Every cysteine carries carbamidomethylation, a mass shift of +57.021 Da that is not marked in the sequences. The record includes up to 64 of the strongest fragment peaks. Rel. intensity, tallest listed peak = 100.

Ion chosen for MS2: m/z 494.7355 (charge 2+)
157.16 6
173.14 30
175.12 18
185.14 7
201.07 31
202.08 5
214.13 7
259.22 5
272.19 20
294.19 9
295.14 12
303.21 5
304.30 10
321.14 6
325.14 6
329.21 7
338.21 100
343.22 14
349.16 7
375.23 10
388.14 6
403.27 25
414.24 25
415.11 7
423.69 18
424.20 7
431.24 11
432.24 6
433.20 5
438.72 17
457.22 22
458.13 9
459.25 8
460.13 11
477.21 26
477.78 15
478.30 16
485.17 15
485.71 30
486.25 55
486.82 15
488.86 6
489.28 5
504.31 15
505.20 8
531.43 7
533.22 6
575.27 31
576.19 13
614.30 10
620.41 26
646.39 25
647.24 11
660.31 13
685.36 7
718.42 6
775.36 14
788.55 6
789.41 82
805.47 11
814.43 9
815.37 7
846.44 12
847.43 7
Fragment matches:
m/z 175.12: y1
m/z 304.30: y2
m/z 375.23: y3
m/z 504.31: y4
m/z 575.27: y5
m/z 646.39: y6
m/z 775.36: y7
m/z 846.44: y8
m/z 214.13: b3
m/z 343.22: b4
m/z 414.24: b5
m/z 614.30: b7
m/z 685.36: b8
m/z 814.43: b9
m/z 157.16: y1-H2O
m/z 325.14: b4-H2O
m/z 485.71: precursor-H2O++
m/z 415.11: b5 13C
m/z 576.19: y5 13C
m/z 647.24: y6 13C
m/z 847.43: y8 13C
Leading candidate: AAAEAAEAER (99%)
Mods: none
Theoretical neutral mass: 987.4621 Da
Share of listed intensity explained: 29%
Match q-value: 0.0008
Organism: Prymnesium parvum
Precursor neutral mass: 987.456 Da

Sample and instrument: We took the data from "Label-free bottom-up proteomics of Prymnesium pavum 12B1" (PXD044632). The specimen is from Prymnesium parvum. Recorded for this sample: strain: 12B1; material: lyophilized cell pellet; extract: tryptic peptides (urea/SDS lysate). Enzymatic digestion was performed using trypsin. MS instrument: Orbitrap Fusion | fragmentation: CID. Low-resolution MS/MS; allow 0.5 m/z on fragment masses.